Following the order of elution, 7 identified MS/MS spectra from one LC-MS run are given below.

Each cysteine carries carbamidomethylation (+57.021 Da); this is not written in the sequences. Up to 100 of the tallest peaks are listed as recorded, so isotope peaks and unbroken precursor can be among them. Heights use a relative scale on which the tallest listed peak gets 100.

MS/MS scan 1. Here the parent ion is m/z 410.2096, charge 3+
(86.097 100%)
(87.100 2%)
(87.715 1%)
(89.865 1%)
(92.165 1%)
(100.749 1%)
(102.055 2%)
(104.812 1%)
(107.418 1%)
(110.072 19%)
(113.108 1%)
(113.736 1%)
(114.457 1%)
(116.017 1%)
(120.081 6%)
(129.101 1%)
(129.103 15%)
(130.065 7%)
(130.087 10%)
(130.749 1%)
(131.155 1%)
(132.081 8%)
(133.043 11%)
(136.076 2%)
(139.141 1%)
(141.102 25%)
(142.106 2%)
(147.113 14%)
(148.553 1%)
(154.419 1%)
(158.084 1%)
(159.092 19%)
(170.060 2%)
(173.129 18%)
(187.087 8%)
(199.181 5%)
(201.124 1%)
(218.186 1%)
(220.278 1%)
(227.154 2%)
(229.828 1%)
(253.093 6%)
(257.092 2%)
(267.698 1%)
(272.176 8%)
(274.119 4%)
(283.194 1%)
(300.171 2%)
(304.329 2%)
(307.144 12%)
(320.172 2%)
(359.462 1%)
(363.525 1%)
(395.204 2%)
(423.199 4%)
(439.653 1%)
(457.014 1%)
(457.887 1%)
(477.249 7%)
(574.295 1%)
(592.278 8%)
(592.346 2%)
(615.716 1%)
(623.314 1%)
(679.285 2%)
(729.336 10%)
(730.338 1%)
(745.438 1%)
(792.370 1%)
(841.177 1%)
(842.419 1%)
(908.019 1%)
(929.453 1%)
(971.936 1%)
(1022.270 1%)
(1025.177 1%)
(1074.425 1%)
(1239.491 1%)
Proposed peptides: {"LWSIHDGICK": 0.95}
Residues whose order the peaks leave open: L1-W2, G7-I8
Labelled peaks:
86.097: Imm-L/I
87.100: Imm-L/I+i
110.072: Imm-H
129.103: y1-H2O
130.087: y1-NH3
133.043: Imm-C(cam)
147.113: y1
159.092: Imm-W
173.129: int(SI-CO)
201.124: int(SI)
253.093: int(HD)
272.176: a2
274.119: int(WS)
300.171: b2
307.144: y2
423.199: int(IHDG)
477.249: y4
592.278: y5
729.336: y6
730.338: y6+i
842.419: y7
929.453: y8

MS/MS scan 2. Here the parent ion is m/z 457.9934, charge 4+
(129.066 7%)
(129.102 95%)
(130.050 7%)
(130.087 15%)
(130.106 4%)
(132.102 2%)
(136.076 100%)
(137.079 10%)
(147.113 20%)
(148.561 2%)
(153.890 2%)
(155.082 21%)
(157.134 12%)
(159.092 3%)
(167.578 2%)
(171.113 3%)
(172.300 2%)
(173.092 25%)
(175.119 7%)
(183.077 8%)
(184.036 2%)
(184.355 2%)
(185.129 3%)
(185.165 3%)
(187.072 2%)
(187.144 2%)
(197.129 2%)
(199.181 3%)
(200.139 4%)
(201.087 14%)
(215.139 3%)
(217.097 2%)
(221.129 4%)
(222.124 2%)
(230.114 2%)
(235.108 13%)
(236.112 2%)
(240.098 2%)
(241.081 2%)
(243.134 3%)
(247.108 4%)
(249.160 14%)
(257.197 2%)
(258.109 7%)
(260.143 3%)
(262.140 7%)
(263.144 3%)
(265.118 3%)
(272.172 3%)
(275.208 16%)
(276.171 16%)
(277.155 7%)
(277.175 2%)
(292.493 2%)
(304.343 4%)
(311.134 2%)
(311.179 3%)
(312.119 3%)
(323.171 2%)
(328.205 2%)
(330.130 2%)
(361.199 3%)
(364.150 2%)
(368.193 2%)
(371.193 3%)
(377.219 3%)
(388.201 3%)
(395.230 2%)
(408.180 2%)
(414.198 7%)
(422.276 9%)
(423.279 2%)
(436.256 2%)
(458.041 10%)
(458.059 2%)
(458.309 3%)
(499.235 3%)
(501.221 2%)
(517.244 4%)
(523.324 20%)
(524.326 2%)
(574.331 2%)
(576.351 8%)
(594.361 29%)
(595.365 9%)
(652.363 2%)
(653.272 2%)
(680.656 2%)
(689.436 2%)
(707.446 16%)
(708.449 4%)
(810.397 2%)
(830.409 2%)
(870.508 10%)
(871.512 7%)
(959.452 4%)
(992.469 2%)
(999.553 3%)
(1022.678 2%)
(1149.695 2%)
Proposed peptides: {"MKQELEAEYLATFKK": 0.99}
Residues whose order the peaks leave open: M1-K2, L5-A7
Labelled peaks:
129.102: y1-H2O
130.087: y1-NH3
130.106: y1-H2O+i
136.076: Imm-Y
137.079: Imm-Y+i
147.113: y1
257.197: y2-H2O
260.143: b2
275.208: y2
312.119: int(EAE-H2O)
330.130: int(EAE)
364.150: int(AEY)
371.193: int(QEL)
377.219: int(TFK)
388.201: b3
422.276: y3
423.279: y3+i
499.235: b4-H2O
517.244: b4
523.324: y4
524.326: y4+i
576.351: y5-H2O
594.361: y5
595.365: y5+i
689.436: y6-H2O
707.446: y6
708.449: y6+i
830.409: b7
870.508: y7
871.512: y7+i
959.452: b8
999.553: y8

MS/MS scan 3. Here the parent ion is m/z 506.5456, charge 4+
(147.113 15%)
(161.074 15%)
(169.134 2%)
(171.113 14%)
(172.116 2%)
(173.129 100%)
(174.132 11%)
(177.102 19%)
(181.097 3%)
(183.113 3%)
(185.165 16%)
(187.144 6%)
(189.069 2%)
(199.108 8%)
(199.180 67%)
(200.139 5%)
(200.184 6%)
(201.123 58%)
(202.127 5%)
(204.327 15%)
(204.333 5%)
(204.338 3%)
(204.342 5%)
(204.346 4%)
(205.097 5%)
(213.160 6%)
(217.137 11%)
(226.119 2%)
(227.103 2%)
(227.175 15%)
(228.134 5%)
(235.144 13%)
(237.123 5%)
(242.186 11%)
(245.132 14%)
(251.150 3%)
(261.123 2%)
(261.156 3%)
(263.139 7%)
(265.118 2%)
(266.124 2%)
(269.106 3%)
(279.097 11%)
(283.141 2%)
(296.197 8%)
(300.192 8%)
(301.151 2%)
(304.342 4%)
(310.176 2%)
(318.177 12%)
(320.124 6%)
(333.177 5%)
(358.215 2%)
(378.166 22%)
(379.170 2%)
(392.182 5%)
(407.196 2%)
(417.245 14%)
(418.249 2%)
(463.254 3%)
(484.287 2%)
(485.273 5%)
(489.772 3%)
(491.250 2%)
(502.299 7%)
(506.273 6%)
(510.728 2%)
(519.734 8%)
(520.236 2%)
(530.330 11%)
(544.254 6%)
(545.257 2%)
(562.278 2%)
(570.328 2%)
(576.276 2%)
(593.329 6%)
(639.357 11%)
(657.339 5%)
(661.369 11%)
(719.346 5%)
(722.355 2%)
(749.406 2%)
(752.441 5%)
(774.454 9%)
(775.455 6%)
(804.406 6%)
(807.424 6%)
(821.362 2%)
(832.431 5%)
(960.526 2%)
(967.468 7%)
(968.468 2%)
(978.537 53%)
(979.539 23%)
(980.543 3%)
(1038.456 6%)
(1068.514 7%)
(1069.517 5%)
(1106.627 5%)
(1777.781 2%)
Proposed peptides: {"LLSLVYDIKPELHQNLK": 0.99}
Residues whose order the peaks leave open: S3-V5, Y6-I8, P10-E11, Q14-L16
Labelled peaks:
147.113: y1
199.180: a2
200.184: a2+i
227.175: b2
242.186: y2-H2O
296.197: b3-H2O
300.192: int(SLV)
378.166: int(VYD)
379.170: int(VYD)+i
392.182: int(YDI)
463.254: int(SLVY)
484.287: y4-H2O
485.273: y4-NH3
489.772: y8²⁺
491.250: int(LVYD)
502.299: y4
639.357: y5
719.346: int(PELHQN)
749.406: y12²⁺
752.441: y6
960.526: y8-H2O
978.537: y8
979.539: y8+i
980.543: y8+2i
1106.627: y9

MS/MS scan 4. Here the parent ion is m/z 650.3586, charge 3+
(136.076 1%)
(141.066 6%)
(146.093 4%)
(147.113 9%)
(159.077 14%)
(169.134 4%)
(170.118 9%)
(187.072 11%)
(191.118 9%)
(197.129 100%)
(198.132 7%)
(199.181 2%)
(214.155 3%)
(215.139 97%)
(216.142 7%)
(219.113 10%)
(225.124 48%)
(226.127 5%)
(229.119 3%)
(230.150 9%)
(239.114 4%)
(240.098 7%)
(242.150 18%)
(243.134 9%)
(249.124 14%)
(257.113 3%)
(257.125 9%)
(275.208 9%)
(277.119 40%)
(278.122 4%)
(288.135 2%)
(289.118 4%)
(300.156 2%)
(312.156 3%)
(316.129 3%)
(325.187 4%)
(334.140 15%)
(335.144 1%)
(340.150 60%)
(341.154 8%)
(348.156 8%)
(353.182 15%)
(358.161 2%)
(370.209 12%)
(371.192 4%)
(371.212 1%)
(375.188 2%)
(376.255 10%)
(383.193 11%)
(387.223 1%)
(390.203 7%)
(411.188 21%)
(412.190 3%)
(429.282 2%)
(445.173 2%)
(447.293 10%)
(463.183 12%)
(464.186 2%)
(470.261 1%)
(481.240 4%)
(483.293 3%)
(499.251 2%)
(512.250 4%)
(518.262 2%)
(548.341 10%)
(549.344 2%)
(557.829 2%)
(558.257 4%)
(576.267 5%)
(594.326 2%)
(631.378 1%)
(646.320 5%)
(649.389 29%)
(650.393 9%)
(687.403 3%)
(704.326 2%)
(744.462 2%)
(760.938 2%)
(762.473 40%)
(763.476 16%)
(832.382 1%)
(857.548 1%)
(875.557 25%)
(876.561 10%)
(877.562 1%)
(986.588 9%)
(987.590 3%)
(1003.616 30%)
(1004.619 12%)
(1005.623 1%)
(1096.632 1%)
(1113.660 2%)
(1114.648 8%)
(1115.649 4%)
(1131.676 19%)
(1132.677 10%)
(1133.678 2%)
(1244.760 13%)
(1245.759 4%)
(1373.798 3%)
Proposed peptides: {"EIDAFELQQILTTATKK": 0.99}
Residues whose order the peaks leave open: E1-I2, L11-T12
Labelled peaks:
147.113: y1
159.077: int(DA-CO)
187.072: int(DA)
191.118: int(AF-CO)
214.155: int(LQ-CO)
215.139: a2
216.142: a2+i
219.113: int(AF)
225.124: b2-H2O
226.127: b2-H2O+i
229.119: int(ID)
230.150: int(TK)
242.150: int(LQ)
243.134: b2
249.124: int(FE-CO)
257.125: int(QQ)
275.208: y2
277.119: int(FE)
278.122: int(FE)+i
300.156: int(IDA)
334.140: int(DAF)
335.144: int(DAF)+i
340.150: b3-H2O
341.154: b3-H2O+i
348.156: int(AFE)
353.182: int(ELQ-H2O)
358.161: b3
370.209: int(LQQ)
371.192: int(ELQ)
371.212: int(LQQ)+i
375.188: int(TTAT)
376.255: y3
387.223: int(LTTA)
390.203: int(FEL)
411.188: b4-H2O
412.190: b4-H2O+i
429.282: y4-H2O
447.293: y4
463.183: int(DAFE)
464.186: int(DAFE)+i
483.293: int(LQQI)
499.251: int(ELQQ)
518.262: int(FELQ)
548.341: y5
549.344: y5+i
557.829: y10-NH3²⁺
558.257: b5-H2O
576.267: b5
631.378: y6-H2O
687.403: y12²⁺
744.462: y7-H2O
760.938: y13²⁺
762.473: y7
763.476: y7+i
857.548: y8-H2O
875.557: y8
876.561: y8+i
877.562: y8+2i
986.588: y9-NH3
987.590: y9-NH3+i
1003.616: y9
1004.619: y9+i
1005.623: y9+2i
1113.660: y10-H2O
1114.648: y10-NH3
1115.649: y10-NH3+i
1131.676: y10
1132.677: y10+i
1133.678: y10+2i
1244.760: y11
1245.759: y11+i
1373.798: y12

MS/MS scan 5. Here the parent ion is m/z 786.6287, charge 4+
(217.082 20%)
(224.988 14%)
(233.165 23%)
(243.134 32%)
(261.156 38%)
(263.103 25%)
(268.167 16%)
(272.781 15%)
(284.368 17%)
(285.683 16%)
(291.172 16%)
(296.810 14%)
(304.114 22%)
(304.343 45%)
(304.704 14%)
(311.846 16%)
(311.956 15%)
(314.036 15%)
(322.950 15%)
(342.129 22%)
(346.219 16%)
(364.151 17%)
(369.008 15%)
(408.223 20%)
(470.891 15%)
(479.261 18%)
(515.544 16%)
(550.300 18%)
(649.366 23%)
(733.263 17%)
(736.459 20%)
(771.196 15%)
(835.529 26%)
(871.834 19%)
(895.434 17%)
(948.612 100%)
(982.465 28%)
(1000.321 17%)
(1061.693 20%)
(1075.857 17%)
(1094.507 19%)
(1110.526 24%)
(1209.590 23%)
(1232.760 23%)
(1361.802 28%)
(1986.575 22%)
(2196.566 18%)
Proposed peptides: {"ISTDFLEEEITKFEDHVQSMDVAAFNK": 0.90}
Residues whose order the peaks leave open: I1-H16, M20-D21, N26-K27
Labelled peaks:
261.156: y2
304.114: int(STD)
364.151: int(TDF)
408.223: y3
479.261: y4
550.300: y5
649.366: y6
895.434: y8
982.465: y9
1110.526: y10
1209.590: y11

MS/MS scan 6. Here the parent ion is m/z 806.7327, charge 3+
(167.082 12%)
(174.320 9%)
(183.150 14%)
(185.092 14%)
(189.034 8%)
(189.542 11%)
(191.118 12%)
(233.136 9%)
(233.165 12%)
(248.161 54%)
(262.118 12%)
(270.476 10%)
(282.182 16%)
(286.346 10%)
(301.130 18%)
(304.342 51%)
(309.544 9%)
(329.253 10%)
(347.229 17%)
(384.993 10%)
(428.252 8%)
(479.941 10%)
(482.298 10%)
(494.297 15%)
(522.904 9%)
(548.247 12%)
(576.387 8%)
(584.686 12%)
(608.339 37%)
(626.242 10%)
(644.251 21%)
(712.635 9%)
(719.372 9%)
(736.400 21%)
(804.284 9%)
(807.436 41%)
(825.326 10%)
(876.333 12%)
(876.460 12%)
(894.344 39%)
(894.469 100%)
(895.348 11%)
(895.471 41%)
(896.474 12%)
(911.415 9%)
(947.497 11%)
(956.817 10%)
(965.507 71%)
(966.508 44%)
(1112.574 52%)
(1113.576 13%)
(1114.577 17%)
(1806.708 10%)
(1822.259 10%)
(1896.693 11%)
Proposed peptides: {"EMWNTYSPIALFASAQNFVTK": 0.90}
Residues whose order the peaks leave open: E1-Y6, S7-L11, S14-A15, T20-K21
Labelled peaks:
167.082: int(SP-H2O)
185.092: int(SP)
248.161: y2
262.118: int(NF)
282.182: int(PIA)
301.130: int(WN)
347.229: y3
494.297: y4
608.339: y5
644.251: b5-H2O
719.372: y6-NH3
736.400: y6
825.326: b6
876.460: y8-H2O
894.344: b7-H2O
894.469: y8
895.348: b7-H2O+i
895.471: y8+i
896.474: y8+2i
947.497: y9-H2O
965.507: y9
966.508: y9+i
1112.574: y10
1113.576: y10+i
1114.577: y10+2i

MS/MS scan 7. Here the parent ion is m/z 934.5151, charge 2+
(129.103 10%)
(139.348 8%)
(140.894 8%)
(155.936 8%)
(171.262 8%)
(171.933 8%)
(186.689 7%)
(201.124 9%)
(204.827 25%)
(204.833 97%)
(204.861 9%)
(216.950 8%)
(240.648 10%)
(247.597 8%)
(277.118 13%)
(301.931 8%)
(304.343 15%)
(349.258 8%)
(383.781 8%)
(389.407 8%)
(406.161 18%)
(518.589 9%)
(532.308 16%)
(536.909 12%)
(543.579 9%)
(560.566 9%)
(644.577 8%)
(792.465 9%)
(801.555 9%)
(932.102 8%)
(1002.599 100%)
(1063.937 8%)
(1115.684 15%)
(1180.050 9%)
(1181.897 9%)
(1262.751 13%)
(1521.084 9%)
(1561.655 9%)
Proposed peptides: {"ISFEEFLPIFLSIGQK": 0.90}
Residues whose order the peaks leave open: I1-S2, F3-E5, P8-I9, F10-L11, S12-K16
Labelled peaks:
129.103: y1-H2O
201.124: b2
406.161: int(FEE)
532.308: y5
792.465: y7
1002.599: y9
1115.684: y10
1262.751: y11

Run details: Digestion enzyme: trypsin. Tandem mass spectra were obtained on Q Exactive.